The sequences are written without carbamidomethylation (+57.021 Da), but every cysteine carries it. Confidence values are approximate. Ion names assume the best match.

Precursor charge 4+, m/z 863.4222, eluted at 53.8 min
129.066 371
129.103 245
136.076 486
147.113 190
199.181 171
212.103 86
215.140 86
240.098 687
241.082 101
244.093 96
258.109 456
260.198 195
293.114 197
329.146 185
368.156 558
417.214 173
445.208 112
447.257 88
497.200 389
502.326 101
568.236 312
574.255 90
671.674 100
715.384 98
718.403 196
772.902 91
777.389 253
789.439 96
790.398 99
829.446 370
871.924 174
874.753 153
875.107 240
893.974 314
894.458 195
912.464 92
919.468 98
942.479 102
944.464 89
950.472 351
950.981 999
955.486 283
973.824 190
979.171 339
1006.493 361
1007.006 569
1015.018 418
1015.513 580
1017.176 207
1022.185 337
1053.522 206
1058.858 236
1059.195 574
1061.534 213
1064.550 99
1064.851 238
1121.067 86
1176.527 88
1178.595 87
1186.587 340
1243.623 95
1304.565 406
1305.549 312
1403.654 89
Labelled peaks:
129.103	y1-H2O
147.113	y1
240.098	b2-H2O
241.082	b2-NH3
244.093	int NE
258.109	b2
260.198	y2
329.146	int QEA
368.156	b3-H2O
497.200	b4-H2O
502.326	y4
568.236	b5-H2O
715.384	y12^2+
718.403	y6
772.902	y13^2+
789.439	y7
829.446	y14^2+
893.974	y15^2+
942.479	y16-NH3^2+
950.981	y16^2+
955.486	y24^3+
979.171	y25^3+
1015.018	y17^2+
1015.513	y17^2+ M+1
1022.185	y26^3+
1064.550	y18^2+
1176.527	b10-NH3
1186.587	y20^2+
1403.654	b12-H2O
Possible sequences:
1. EQQEAIEHIDEVQNEIDRLNEQASEEILK with an M+1 precursor (probable, 90%)
Mods: none
Elemental formula: C144H233N41O57
Explained intensity: 53%
Bonds covered: 17 of 28
From protein: Protein SET (SET, Q01105)
Order taken from the database: E1-Q2, I6-I9, D10-E11, R18-Q22, S24-E25, E26-I27

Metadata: The analysed material came from Homo sapiens. Enzymatic digestion was performed using trypsin. Frag. method: HCD.